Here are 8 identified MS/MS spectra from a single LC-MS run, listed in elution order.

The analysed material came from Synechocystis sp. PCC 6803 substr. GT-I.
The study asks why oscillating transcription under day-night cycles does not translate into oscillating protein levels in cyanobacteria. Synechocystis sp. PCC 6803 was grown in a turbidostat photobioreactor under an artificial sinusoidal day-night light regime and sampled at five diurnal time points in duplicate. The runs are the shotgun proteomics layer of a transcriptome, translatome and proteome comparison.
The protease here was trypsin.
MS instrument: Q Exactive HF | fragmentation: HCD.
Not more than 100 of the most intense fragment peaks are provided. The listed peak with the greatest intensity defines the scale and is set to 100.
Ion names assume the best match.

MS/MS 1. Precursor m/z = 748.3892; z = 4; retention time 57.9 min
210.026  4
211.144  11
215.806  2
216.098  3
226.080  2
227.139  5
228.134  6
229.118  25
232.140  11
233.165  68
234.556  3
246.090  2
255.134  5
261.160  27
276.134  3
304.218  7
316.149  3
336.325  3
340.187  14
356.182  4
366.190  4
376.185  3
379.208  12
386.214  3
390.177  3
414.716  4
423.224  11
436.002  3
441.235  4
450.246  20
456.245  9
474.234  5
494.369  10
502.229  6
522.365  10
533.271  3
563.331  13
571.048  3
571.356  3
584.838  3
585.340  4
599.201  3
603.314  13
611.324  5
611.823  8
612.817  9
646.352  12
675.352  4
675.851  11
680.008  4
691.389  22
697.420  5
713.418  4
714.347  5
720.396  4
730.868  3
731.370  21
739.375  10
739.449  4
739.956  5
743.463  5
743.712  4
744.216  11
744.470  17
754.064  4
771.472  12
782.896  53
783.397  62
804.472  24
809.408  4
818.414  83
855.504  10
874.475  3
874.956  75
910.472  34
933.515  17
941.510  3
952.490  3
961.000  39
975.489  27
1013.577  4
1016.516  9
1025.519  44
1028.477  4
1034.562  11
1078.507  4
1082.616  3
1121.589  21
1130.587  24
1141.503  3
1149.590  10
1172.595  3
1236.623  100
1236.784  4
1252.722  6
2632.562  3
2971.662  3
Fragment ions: 611.32 [y(10)²⁺], 675.35 [y(11)²⁺ +Q], 739.38 [y(12)²⁺ +Q], 782.90 [y(13)²⁺ +S], 818.41 [y(14)²⁺ +A], 874.96 [y(15)²⁺ +L], 910.47 [y(16)²⁺ +A], 961.00 [y(17)²⁺ +T], 1025.52 [y(18)²⁺ +E], 1130.59 [y(20)²⁺ +PL], 754.06 [y(20)³⁺], 229.12 [b(2) +VE], 456.25 [b(4) +LN], 603.31 [b(5) +F], 731.37 [b(6) +Q], 941.51 [b(8) +PL], 730.87 [y(12)-NH3²⁺], 809.41 [y(14)-H2O²⁺], 952.49 [y(17)-NH3²⁺], 1016.52 [y(18)-H2O²⁺], 1121.59 [y(20)-H2O²⁺], 714.35 [b(6)-NH3], 340.19 [internal-PLE], 390.18 [internal-NFQ], 441.24 [internal-PLET], 783.40 [y(13)²⁺+i]
Likeliest peptide: VELNFQPLETALASQQFSQANEITRR [0.99]
Modified residues: none
Mass error: +0.7 ppm
Measured neutral mass: 2989.528 Da

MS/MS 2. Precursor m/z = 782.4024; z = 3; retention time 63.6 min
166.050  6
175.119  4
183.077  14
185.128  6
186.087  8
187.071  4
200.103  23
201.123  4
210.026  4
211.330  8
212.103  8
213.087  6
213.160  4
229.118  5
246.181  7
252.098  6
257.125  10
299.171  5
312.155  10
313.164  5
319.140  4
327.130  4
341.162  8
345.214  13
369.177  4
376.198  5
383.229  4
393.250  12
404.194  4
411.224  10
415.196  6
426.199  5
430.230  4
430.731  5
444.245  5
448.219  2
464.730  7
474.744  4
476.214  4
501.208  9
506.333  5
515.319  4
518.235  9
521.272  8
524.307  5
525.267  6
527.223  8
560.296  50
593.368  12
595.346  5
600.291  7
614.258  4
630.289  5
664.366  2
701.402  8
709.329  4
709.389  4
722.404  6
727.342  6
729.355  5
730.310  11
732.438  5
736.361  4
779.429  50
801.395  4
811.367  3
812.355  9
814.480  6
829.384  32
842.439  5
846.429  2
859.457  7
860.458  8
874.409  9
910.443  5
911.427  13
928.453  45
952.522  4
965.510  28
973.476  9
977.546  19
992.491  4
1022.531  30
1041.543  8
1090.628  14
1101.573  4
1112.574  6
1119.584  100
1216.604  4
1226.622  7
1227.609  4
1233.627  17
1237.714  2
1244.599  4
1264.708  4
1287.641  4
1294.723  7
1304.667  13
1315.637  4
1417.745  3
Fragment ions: 246.18 [y(2) +VK], 393.25 [y(3) +F], 506.33 [y(4) +L], 593.37 [y(5) +S], 722.40 [y(6) +E], 779.43 [y(7) +G], 965.51 [y(8) +W], 1022.53 [y(9) +G], 1119.58 [y(10) +P], 560.30 [y(10)²⁺], 1233.63 [y(11) +N], 1304.67 [y(12) +A], 1417.75 [y(13) +I], 200.10 [b(2) +AQ], 257.13 [b(3) +G], 404.19 [b(4) +F], 518.24 [b(5) +N], 730.31 [b(7) +PD], 829.38 [b(8) +V], 928.45 [b(9) +V], 1041.54 [b(10) +I], 1112.57 [b(11) +A], 1226.62 [b(12) +N], 474.74 [y(8)-NH3²⁺], 1101.57 [y(10)-H2O], 1216.60 [y(11)-NH3], 1287.64 [y(12)-NH3], 183.08 [b(2)-NH3], 501.21 [b(5)-NH3], 811.37 [b(8)-H2O], 812.36 [b(8)-NH3], 910.44 [b(9)-H2O], 911.43 [b(9)-NH3], 376.20 [a(4)], 801.40 [a(8)], 185.13 [internal-IA], 186.09 [internal-QG], 187.07 [internal-GE], 201.12 [internal-SL], 212.10 [internal-NP], 213.09 [internal-PD], 213.16 [internal-VI], 299.17 [internal-IAN], 312.16 [internal-PDV], 319.14 [internal-GFN], 327.13 [internal-NPD], 341.16 [internal-PGW], 411.22 [internal-PDVV], 426.20 [internal-NPDV], 524.31 [internal-PDVVI], 527.22 [internal-PGWGE], 595.35 [internal-PDVVIA], 614.26 [internal-PGWGES]
Likeliest peptide: AQGFNPDVVIANPGWGESLFVK [0.99]
Modified residues: none
Mass error: +0.1 ppm
Measured neutral mass: 2344.185 Da

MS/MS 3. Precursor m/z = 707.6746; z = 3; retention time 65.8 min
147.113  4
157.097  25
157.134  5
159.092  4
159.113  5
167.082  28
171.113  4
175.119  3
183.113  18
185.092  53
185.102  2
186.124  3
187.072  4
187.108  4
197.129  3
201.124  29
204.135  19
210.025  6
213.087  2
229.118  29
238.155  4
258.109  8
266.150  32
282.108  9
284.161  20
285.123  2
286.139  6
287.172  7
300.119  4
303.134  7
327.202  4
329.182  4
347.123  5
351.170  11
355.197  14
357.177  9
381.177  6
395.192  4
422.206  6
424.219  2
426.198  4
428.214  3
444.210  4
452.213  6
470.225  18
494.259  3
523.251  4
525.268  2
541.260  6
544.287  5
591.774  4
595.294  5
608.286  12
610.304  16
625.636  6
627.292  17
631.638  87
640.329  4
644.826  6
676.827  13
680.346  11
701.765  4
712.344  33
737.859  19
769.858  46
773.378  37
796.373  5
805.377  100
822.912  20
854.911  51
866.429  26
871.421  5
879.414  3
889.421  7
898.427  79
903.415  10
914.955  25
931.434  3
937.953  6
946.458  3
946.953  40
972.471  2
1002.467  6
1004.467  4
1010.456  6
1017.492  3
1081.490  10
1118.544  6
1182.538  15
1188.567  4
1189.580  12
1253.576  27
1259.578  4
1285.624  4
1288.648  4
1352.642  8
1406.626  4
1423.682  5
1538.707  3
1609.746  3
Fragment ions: 147.11 [y(1) +K], 204.14 [y(2) +G], 351.17 [y(3) +M(+15.99)], 422.21 [y(4) +A], 608.29 [y(5) +W], 879.41 [y(7) +RD], 1010.46 [y(8) +M], 1081.49 [y(9) +A], 1182.54 [y(10) +T], 591.77 [y(10)²⁺], 1253.58 [y(11) +A], 627.29 [y(11)²⁺], 1352.64 [y(12) +V], 676.83 [y(12)²⁺], 1423.68 [y(13) +A], 712.34 [y(13)²⁺], 1538.71 [y(14) +D], 769.86 [y(14)²⁺], 1609.75 [y(15) +A], 805.38 [y(15)²⁺], 854.91 [y(16)²⁺ +V], 898.43 [y(17)²⁺ +S], 946.95 [y(18)²⁺ +P], 631.64 [y(18)³⁺], 1004.47 [y(19)²⁺ +D], 229.12 [b(2) +LD], 186.12 [y(2)-H2O], 187.11 [y(2)-NH3], 287.17 [y(3)-CH4SO], 544.29 [y(5)-CH4SO], 946.46 [y(8)-CH4SO], 1017.49 [y(9)-CH4SO], 1118.54 [y(10)-CH4SO], 1189.58 [y(11)-CH4SO], 595.29 [y(11)-CH4SO²⁺], 1288.65 [y(12)-CH4SO], 644.83 [y(12)-CH4SO²⁺], 680.35 [y(13)-CH4SO²⁺], 737.86 [y(14)-CH4SO²⁺], 773.38 [y(15)-CH4SO²⁺], 796.37 [y(15)-H2O²⁺], 822.91 [y(16)-CH4SO²⁺], 866.43 [y(17)-CH4SO²⁺], 889.42 [y(17)-H2O²⁺], 914.96 [y(18)-CH4SO²⁺], 937.95 [y(18)-H2O²⁺], 972.47 [y(19)-CH4SO²⁺], 395.19 [b(4)-H2O], 494.26 [b(5)-H2O], 201.12 [a(2)], 157.10 [internal-PS-CO], 167.08 [internal-PS-H2O], 171.11 [internal-VA], 185.09 [internal-PS], 187.07 [internal-AD], 213.09 [internal-DP], 258.11 [internal-ADA], 266.15 [internal-PSV-H2O], 282.11 [internal-DPS-H2O], 284.16 [internal-PSV], 286.14 [internal-VAD], 300.12 [internal-DPS], 355.20 [internal-PSVA], 357.18 [internal-VADA], 470.23 [internal-PSVAD], 541.26 [internal-PSVADA], 159.09 [imm W]
Likeliest peptide: LDPSVADAVATAMRDWAM(+15.99)GK [0.99]
Modified residues: oxidation on M18
Mass error: -0.5 ppm
Measured neutral mass: 2120.002 Da

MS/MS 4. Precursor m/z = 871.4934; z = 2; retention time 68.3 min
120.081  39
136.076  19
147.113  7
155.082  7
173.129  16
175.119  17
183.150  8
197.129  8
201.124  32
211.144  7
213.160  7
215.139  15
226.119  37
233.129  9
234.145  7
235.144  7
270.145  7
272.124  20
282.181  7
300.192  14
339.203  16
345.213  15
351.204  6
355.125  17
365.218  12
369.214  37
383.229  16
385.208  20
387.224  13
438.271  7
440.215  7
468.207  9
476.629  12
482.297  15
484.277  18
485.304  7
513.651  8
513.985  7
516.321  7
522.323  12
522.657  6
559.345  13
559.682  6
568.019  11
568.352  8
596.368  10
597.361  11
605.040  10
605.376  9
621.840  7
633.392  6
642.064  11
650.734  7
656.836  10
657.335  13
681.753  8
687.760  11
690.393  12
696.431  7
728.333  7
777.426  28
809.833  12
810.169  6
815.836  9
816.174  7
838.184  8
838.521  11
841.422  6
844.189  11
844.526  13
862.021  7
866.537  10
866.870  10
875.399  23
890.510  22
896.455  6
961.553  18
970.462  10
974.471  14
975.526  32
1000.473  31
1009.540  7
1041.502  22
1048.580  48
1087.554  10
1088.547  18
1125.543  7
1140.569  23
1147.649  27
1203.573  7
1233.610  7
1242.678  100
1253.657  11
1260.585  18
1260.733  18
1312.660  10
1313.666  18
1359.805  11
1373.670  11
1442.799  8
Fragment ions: 147.11 [y(1) +K], 234.15 [y(2) +S], 975.53 [y(9)], 1242.68 [y(12) +PGL], 621.84 [y(12)²⁺], 1442.80 [y(14) +SL], 201.12 [b(2) +SL], 300.19 [b(3) +V], 387.22 [b(4) +S], 597.36 [b(6) +LP], 282.18 [b(3)-H2O], 369.21 [b(4)-H2O], 482.30 [b(5)-H2O], 1048.58 [b(11)-H2O], 173.13 [a(2)], 339.20 [internal-GLPA], 365.22 [internal-PGLP]
Likeliest peptide: SLVSLPGLPAMISEISK [0.99]
Modified residues: none
Mass error: +1.5 ppm
Measured neutral mass: 1740.972 Da

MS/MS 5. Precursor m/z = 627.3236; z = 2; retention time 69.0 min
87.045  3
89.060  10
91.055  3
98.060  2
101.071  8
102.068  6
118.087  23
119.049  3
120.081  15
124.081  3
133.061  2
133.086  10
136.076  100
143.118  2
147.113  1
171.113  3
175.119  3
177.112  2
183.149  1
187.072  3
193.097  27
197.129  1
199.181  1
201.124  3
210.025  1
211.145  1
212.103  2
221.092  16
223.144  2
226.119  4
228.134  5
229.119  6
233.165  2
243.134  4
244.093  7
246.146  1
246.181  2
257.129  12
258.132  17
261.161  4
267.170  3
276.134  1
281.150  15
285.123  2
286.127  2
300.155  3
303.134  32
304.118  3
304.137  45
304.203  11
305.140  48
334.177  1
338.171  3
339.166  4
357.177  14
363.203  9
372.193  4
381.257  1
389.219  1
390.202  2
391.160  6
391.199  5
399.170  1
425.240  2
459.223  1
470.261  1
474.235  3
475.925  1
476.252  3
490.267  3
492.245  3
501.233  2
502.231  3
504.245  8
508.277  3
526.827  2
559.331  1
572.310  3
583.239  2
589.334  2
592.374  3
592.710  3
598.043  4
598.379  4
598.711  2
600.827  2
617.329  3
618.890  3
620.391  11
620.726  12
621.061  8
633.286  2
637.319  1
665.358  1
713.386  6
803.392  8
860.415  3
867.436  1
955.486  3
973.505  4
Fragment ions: 118.09 [y(1) +V], 281.15 [y(2) +Y], 338.17 [y(3) +G], 508.28 [y(5) +GL], 637.32 [y(6) +E], 229.12 [b(2) +LD], 357.18 [b(3) +Q], 504.25 [b(4) +F], 617.33 [b(5) +L], 803.39 [b(7) +EG], 973.51 [b(9) +LG], 339.17 [b(3)-H2O], 955.49 [b(9)-H2O], 201.12 [a(2)], 476.25 [a(4)], 589.33 [a(5)], 228.13 [internal-GLG], 300.16 [internal-LEG], 334.18 [internal-LGY], 372.19 [internal-FLE-H2O], 389.22 [internal-QFL], 390.20 [internal-FLE], 391.16 [internal-DQF], 391.20 [internal-GLGY], 101.07 [imm Q], 120.08 [imm F], 136.08 [imm Y]
Likeliest peptide: LDQFLEGLGYV [0.99]
Modified residues: none
Mass error: -1.0 ppm
Measured neutral mass: 1252.633 Da

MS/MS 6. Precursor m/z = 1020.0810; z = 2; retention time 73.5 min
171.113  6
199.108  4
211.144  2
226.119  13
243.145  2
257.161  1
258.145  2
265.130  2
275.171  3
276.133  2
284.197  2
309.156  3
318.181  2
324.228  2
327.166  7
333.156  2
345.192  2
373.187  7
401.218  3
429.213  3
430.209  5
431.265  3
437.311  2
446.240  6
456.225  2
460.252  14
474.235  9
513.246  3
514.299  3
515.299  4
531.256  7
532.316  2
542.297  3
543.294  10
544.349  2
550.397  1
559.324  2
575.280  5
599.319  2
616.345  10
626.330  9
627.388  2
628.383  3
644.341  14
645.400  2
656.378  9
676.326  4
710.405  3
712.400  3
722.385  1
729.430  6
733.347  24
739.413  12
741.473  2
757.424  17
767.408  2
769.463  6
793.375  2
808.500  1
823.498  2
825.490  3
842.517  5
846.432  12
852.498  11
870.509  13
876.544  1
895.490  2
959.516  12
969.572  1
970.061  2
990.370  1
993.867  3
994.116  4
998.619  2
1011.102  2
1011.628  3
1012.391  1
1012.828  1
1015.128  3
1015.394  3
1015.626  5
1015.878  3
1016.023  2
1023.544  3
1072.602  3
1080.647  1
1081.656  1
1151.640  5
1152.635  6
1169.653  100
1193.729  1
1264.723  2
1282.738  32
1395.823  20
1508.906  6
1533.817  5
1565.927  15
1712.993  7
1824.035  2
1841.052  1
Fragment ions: 275.17 [y(2) +QK], 460.25 [y(4) +GQ], 575.28 [y(5) +D], 676.33 [y(6) +T], 733.35 [y(7) +G], 846.43 [y(8) +L], 959.52 [y(9) +L], 1072.60 [y(10) +I], 1169.65 [y(11) +P], 1282.74 [y(12) +L], 1395.82 [y(13) +L], 1508.91 [y(14) +L], 1565.93 [y(15) +G], 1712.99 [y(16) +F], 1841.05 [y(17) +Q], 199.11 [b(2) +TP], 327.17 [b(3) +Q], 474.24 [b(4) +F], 531.26 [b(5) +G], 644.34 [b(6) +L], 757.42 [b(7) +L], 870.51 [b(8) +L], 1080.65 [b(10) +PI], 1193.73 [b(11) +L], 257.16 [y(2)-H2O], 258.15 [y(2)-NH3], 1151.64 [y(11)-H2O], 1152.64 [y(11)-NH3], 1264.72 [y(12)-H2O], 1824.04 [y(17)-NH3], 309.16 [b(3)-H2O], 456.23 [b(4)-H2O], 513.25 [b(5)-H2O], 626.33 [b(6)-H2O], 739.41 [b(7)-H2O], 852.50 [b(8)-H2O], 171.11 [a(2)], 446.24 [a(4)], 616.35 [a(6)], 729.43 [a(7)], 842.52 [a(8)], 211.14 [internal-LP], 226.12 [internal-PQ], 276.13 [internal-QF], 284.20 [internal-GLL], 318.18 [internal-FGL], 324.23 [internal-LLP], 333.16 [internal-QFG], 373.19 [internal-PQF], 430.21 [internal-PQFG], 431.27 [internal-FGLL], 437.31 [internal-LLLP], 543.29 [internal-PQFGL], 656.38 [internal-PQFGLL], 1081.66 [b(10)+i]
Likeliest peptide: TPQFGLLLPILLGTDGQQK [0.99]
Modified residues: none
Mass error: +0.6 ppm
Measured neutral mass: 2038.147 Da

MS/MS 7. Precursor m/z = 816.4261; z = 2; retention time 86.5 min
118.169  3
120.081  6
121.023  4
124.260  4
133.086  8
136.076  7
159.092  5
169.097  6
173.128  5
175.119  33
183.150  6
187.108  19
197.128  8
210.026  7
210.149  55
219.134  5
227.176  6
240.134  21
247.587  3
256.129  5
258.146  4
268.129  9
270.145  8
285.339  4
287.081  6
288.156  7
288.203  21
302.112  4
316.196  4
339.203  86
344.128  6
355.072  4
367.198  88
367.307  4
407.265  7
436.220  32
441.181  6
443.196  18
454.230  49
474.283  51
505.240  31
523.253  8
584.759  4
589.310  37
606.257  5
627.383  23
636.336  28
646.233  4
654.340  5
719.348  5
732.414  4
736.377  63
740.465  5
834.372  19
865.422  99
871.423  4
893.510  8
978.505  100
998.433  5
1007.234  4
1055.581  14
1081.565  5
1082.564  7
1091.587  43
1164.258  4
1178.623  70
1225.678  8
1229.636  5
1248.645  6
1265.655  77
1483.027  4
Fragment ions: 175.12 [y(1) +R], 288.20 [y(2) +L], 474.28 [y(3) +W], 589.31 [y(4) +D], 736.38 [y(5) +F], 865.42 [y(6) +E], 978.51 [y(7) +L], 1091.59 [y(8) +L], 1178.62 [y(9) +S], 1265.66 [y(10) +S], 268.13 [b(3) +(-17.03)-QGV], 367.20 [b(4) +V], 454.23 [b(5) +S], 654.34 [b(7) +SL], 719.35 [y(5)-NH3], 436.22 [b(5)-H2O], 523.25 [b(6)-H2O], 636.34 [b(7)-H2O], 240.13 [a(3)], 339.20 [a(4)], 169.10 [internal-VS-H2O], 187.11 [internal-VS], 227.18 [internal-LL], 270.15 [internal-SSL-H2O], 288.16 [internal-SSL], 302.11 [internal-DW], 120.08 [imm F], 159.09 [imm W]
Likeliest peptide: (-17.03)-QGVVSSLLEFDWLR [0.99]
Modified residues: cyclisation to pyroglutamate on the N-terminus
Mass error: +1.3 ppm
Measured neutral mass: 1630.838 Da

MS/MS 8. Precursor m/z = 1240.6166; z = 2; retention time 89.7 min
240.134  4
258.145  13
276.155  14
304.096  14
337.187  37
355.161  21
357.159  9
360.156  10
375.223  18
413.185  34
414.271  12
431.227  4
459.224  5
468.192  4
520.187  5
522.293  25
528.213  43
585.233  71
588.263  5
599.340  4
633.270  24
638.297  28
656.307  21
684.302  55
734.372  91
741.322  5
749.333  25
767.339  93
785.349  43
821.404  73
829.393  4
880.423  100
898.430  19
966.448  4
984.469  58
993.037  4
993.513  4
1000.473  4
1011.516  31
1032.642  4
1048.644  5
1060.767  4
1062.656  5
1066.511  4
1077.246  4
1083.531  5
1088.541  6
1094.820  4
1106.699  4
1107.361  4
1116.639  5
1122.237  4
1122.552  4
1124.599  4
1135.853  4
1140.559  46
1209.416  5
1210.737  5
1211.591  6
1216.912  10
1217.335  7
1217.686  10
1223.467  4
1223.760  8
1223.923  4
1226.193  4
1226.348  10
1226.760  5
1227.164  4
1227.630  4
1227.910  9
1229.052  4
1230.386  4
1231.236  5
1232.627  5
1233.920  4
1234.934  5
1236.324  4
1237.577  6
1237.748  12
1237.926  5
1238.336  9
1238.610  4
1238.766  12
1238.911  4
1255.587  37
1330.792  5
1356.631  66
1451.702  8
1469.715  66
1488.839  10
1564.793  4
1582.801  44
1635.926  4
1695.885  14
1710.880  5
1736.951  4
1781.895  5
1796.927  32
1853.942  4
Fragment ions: 276.16 [y(2) +EK], 375.22 [y(3) +V], 522.29 [y(4) +F], 734.37 [y(6) +PD], 821.40 [y(7) +S], 984.47 [y(8) +Y], 1083.53 [y(9) +V], 1140.56 [y(10) +G], 1255.59 [y(11) +D], 1356.63 [y(12) +T], 1469.72 [y(13) +L], 1582.80 [y(14) +L], 1695.89 [y(15) +L], 1796.93 [y(16) +T], 413.19 [b(4)], 528.21 [b(5) +D], 585.23 [b(6) +G], 684.30 [b(7) +V], 785.35 [b(8) +T], 898.43 [b(9) +L], 1011.52 [b(10) +L], 1124.60 [b(11) +L], 258.15 [y(2)-H2O], 966.45 [y(8)-H2O], 1066.51 [y(9)-NH3], 1122.55 [y(10)-H2O], 1237.58 [y(11)-H2O], 1451.70 [y(13)-H2O], 1564.79 [y(14)-H2O], 767.34 [b(8)-H2O], 880.42 [b(9)-H2O], 993.51 [b(10)-H2O], 656.31 [a(7)], 304.10 [internal-MDG], 360.16 [internal-LMD], 459.22 [internal-PDFV], 588.26 [internal-PDFVE]
Likeliest peptide: (-17.03)-QGLMDGVTLLLTDGVYSPDFVEK [0.99]
Modified residues: cyclisation to pyroglutamate on the N-terminus
Mass error: -0.2 ppm
Measured neutral mass: 2479.219 Da